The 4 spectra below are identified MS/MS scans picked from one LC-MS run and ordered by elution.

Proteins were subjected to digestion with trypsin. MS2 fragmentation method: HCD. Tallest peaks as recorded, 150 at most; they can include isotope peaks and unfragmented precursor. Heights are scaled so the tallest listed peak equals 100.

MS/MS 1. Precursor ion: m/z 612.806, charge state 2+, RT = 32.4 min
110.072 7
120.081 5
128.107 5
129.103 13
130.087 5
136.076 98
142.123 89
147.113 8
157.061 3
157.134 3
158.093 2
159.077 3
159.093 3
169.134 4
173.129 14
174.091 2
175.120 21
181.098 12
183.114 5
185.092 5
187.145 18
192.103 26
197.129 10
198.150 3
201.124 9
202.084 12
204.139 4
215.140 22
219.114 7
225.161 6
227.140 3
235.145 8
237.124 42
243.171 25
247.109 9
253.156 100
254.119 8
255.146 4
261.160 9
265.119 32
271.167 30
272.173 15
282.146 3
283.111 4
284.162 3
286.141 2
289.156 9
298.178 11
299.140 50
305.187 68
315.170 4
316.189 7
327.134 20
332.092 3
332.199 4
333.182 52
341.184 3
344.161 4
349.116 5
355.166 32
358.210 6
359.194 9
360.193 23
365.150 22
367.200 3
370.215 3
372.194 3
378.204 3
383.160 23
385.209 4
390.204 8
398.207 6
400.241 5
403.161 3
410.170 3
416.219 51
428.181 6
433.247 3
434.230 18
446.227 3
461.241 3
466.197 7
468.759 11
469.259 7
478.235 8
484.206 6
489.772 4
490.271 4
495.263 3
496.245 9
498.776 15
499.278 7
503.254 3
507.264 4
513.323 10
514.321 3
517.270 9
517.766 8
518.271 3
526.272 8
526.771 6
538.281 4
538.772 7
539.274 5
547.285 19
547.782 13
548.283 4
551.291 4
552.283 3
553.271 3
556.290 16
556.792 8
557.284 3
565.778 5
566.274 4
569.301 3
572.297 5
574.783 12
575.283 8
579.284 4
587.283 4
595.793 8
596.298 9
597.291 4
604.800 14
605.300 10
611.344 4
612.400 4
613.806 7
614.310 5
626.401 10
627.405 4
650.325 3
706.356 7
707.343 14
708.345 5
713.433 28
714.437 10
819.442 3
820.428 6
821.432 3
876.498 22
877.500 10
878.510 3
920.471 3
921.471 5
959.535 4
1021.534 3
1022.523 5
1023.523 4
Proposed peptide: SNM(+15.99)YSLLQPR (0.98)
Order not fixed by the main ion series: L7-P9
Annotated peaks: Imm-Y 136.076, y1-17 158.093, a2 174.091, y1 175.120, b2 202.084, y2-17 255.146, y5-17(2+) 305.187, b3-17 332.092, b3 349.116, y8-18(2+) 503.254, y4 513.323, y4 M+1 514.321, y9(2+) 569.301, y5 626.401, y5 M+1 627.405, y6 713.433, y6 M+1 714.437, y7 876.498, y7 M+1 877.500, y7 M+2 878.510, y8-64 959.535
Probably mixed in: VTTTIGFGSPNK, 2+, precursor 611.33. Ions: y1 147.113, b2 201.124, y3 358.210, y7 706.356, y8 819.442, y10 1021.534

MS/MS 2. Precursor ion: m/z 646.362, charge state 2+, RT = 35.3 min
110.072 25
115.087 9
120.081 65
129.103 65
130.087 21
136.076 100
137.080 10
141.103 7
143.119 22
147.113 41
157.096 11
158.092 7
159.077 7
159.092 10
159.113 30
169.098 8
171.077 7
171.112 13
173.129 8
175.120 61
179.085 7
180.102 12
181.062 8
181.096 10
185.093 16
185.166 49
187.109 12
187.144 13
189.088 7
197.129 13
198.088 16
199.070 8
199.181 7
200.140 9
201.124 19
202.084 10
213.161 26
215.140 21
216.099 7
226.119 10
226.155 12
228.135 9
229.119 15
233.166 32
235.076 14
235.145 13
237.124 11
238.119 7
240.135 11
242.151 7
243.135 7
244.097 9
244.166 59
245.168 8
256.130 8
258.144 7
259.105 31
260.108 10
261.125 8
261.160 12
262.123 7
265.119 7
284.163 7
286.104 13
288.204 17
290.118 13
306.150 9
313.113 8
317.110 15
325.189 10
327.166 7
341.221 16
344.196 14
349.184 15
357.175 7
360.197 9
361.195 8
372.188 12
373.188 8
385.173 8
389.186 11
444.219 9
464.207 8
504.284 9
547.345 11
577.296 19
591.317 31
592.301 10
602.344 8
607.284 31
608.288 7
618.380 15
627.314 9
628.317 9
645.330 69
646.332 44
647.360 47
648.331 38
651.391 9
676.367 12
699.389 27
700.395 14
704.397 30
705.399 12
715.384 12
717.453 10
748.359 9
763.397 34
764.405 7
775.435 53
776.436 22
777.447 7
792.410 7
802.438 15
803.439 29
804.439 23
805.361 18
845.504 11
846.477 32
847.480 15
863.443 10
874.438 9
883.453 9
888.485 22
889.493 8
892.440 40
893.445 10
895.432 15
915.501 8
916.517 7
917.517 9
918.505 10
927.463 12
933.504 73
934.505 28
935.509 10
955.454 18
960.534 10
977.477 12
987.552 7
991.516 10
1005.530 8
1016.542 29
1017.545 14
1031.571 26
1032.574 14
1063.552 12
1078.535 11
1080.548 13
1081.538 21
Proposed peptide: FIADQVAPFKR (0.90)
Order not fixed by the main ion series: F1-I2, P8-K10
Annotated peaks: Imm-F 120.081, y1-17 158.092, y1 175.120, a2 233.166, b2 261.160, y4 547.345, y5 618.380, y6 717.453, y7 845.504, y8 960.534, y9 1031.571, y9 M+1 1032.574

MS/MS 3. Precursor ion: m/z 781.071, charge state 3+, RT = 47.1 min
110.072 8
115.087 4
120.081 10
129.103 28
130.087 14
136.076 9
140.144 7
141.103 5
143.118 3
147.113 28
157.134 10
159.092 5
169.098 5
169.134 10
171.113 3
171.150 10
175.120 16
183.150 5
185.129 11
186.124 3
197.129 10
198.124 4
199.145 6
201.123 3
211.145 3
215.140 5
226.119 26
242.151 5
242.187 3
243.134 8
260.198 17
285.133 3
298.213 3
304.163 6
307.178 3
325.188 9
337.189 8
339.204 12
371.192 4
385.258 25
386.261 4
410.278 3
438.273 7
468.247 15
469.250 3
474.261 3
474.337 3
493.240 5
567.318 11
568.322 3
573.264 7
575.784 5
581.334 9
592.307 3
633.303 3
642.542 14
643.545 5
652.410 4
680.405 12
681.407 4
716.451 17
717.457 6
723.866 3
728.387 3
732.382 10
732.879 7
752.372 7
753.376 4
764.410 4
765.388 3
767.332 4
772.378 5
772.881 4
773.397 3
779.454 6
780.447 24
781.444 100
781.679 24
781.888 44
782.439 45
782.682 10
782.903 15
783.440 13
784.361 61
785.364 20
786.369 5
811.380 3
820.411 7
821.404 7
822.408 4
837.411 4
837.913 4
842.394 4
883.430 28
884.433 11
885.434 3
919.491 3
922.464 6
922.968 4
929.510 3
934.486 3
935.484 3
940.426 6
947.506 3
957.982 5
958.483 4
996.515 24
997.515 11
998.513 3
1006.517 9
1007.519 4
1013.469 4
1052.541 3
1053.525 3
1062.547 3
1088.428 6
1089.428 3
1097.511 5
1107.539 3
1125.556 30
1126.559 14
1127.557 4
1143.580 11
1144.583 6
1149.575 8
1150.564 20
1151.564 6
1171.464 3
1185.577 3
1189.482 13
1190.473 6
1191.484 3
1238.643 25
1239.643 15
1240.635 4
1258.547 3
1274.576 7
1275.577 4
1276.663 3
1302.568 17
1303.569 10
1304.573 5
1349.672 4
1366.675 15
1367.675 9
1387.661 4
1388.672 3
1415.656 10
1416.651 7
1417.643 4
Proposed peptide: ALLEAGLTTDNVHSVEVVGSSSR (0.99)
Order not fixed by the main ion series: A1-L2, G6-L7, T8-V12, V15-V17, G19-S22
Annotated peaks: Imm-H 110.072, a2 157.134, y1 175.120, b2 185.129, b3 298.213, y7-18(2+) 337.189, y5 493.240, y6 592.307, y16(2+) 837.411, y16(2+) M+1 837.913, y9 919.491, y18(2+) 922.464, y18(2+) M+1 922.968, y19(2+) 957.982, y19(2+) M+1 958.483, y10 1006.517, y10 M+1 1007.519, y11 1143.580, y11 M+1 1144.583

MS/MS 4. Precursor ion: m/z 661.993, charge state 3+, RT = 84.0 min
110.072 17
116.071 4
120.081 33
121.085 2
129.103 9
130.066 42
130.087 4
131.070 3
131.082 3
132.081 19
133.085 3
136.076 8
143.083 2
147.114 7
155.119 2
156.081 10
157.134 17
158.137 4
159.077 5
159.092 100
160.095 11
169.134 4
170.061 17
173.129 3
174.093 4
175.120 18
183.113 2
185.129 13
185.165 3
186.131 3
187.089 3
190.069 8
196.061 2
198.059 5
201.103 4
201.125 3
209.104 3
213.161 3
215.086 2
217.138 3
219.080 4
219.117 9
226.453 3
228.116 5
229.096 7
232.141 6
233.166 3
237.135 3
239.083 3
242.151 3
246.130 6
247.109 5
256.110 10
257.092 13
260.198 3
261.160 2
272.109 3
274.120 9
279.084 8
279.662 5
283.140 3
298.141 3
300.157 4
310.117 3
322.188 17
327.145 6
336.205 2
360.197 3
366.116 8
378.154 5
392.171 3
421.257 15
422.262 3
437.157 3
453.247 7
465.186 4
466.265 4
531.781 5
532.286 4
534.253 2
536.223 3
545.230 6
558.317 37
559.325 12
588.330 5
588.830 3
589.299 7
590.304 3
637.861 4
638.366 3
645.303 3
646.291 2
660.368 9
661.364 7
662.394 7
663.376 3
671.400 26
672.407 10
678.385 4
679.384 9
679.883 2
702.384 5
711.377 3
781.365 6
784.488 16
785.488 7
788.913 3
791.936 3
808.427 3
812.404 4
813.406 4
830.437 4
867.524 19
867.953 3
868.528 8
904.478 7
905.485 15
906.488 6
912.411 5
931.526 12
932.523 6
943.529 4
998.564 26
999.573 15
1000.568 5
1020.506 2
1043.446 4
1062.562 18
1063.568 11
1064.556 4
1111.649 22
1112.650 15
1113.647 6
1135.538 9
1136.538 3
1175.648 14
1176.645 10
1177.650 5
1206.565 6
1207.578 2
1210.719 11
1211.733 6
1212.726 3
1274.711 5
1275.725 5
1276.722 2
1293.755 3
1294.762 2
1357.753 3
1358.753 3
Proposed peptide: WSASMM(+15.99)VLMM(+15.99)ILHVFR (0.85) / WSASM(+15.99)MVLMM(+15.99)ILHVFR (0.15)
Order not fixed by the main ion series: W1-S2, A3-M5
Annotated peaks (top candidate): Imm-H 110.072, Imm-F 120.081, Imm-F M+1 121.085, internal SA-28 131.082, internal SA 159.077, Imm-W 159.092, Imm-W M+1 160.095, y1 175.120, internal VL-28 185.165, internal VL 213.161, internal SM 219.080, internal HV 237.135, b2-18 256.110, b2 274.120, internal MM(+15.99) 279.084, y4(2+) 279.662, y2 322.188, b3-18 327.145, y5(2+) 336.205, internal M(+15.99)VL 360.197, internal SMM(+15.99) 366.116, internal MM(+15.99)V 378.154, internal LMM(+15.99) 392.171, y3 421.257, y3 M+1 422.262, internal ASMM(+15.99) 437.157, internal SMM(+15.99)V 465.186, y7(2+) 466.265, y8(2+) 531.781, y8(2+) M+1 532.286, y4 558.317, y4 M+1 559.325, y9(2+) 588.330, y9(2+) M+1 588.830, y10(2+) 637.861, y10(2+) M+1 638.366, y5 671.400, y5 M+1 672.407, y11-64(2+) 679.384, y11-64(2+) M+1 679.883, y11(2+) 711.377, y6 784.488, y6 M+1 785.488, y7-64 867.524, y7-64 M+1 868.528, y7 931.526, y7 M+1 932.523, y8-64 998.564, y8-64 M+1 999.573, y8-64 M+2 1000.568, y8 1062.562, y8 M+1 1063.568, y9-64 1111.649, y9-64 M+1 1112.650, y9-64 M+2 1113.647, y9 1175.648, y9 M+1 1176.645, y9 M+2 1177.650, y10-64 1210.719, y10 1274.711, y10 M+1 1275.725, y10 M+2 1276.722, y11-64 1357.753, y11-64 M+1 1358.753
Probably mixed in: AHPDVFNMMLQILEDGR, 3+, precursor 662.66. Ions: b2 209.104, y2 232.141, y5 589.299, y6 702.384, b7 781.365, y7 830.437, b8 912.411, y8 943.529, b9 1043.446